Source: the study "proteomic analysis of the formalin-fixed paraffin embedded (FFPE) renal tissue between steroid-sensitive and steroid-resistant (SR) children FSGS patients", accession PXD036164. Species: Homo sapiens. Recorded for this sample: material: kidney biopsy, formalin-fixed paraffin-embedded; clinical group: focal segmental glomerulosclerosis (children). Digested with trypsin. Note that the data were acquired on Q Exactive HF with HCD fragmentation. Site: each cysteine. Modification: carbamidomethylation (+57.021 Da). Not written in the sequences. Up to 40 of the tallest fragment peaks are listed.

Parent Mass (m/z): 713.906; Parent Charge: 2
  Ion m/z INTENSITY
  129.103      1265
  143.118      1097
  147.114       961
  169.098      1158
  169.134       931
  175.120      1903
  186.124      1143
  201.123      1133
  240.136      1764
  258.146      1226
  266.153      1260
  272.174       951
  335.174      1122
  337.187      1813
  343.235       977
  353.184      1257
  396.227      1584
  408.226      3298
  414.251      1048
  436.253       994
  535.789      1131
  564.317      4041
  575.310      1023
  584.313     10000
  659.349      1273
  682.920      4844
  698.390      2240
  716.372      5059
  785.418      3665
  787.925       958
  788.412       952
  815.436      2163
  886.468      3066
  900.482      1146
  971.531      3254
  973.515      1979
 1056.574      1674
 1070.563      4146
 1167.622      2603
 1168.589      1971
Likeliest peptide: ISGLGLTPEQK[Formyl]QK
Estimated probability: 0.90
Not ruled out: nothing close
PTMs: formylation on K11; Formula: C62H107N17O21; Monoisotopic mass: 1425.7827 Da; Share of listed intensity explained: 18%; Protein match: Apoptosis-inducing factor 1, mitochondrial (AIFM1, O95831); Protein positions: 99-111; Residues whose order the peaks leave open: I1-S2, G5-L6, P8-Q12
Annotated peaks:
y1-H2O	129.103
y1	147.114
b2	201.123
b3-H2O	240.136
b3	258.146
y6	785.418
y7	886.468
y9	1056.574